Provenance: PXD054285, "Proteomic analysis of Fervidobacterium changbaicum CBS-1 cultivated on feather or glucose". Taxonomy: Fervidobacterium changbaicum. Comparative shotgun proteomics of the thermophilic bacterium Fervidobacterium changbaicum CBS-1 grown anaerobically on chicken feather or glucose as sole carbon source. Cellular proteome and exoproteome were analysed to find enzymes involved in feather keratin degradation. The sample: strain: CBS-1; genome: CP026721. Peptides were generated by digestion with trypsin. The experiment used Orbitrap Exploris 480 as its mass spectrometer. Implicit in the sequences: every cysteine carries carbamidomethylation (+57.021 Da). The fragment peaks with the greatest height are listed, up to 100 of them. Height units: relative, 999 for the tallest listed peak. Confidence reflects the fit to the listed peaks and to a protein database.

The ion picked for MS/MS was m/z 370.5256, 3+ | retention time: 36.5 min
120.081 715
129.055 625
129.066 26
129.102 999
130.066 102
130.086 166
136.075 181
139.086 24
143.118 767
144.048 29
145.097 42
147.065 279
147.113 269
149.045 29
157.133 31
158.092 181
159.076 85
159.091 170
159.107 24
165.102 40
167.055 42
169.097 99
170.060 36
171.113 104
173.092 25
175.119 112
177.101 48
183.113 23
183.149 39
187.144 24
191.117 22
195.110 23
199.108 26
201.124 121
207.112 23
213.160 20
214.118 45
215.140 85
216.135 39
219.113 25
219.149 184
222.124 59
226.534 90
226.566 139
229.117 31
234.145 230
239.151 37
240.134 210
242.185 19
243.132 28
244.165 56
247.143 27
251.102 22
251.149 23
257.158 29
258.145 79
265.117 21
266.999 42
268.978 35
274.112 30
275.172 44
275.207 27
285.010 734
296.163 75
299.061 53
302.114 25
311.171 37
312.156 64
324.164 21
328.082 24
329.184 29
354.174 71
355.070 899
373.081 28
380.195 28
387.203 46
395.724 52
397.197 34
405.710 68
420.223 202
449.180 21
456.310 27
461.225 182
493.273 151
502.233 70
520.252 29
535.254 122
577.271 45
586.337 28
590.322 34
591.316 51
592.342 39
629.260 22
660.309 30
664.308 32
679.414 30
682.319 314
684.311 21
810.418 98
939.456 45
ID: AVEKFDWSK
Conf.: 99%
Could also be: none found
Mods: none; Precursor error: -0.3 ppm; Explained intensity: 41%; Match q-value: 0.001
Peaks accounted for: y(1)-H2O = 129.10; a(2) = 143.12; immonium F = 120.08; y(5) = 682.32; y(1) = 147.11; y(2) = 234.15; y(3) = 420.22; y(7)-H2O²⁺ = 461.23; immonium W = 159.09; y(1)-NH3 = 130.09; y(4) = 535.25; b(2) = 171.11; y(6) = 810.42; y(6)²⁺ = 405.71; y(7) = 939.46; y(2)-H2O = 216.14; y(6)-NH3²⁺ = 397.20; y(5)-H2O = 664.31; internal FDW = 449.18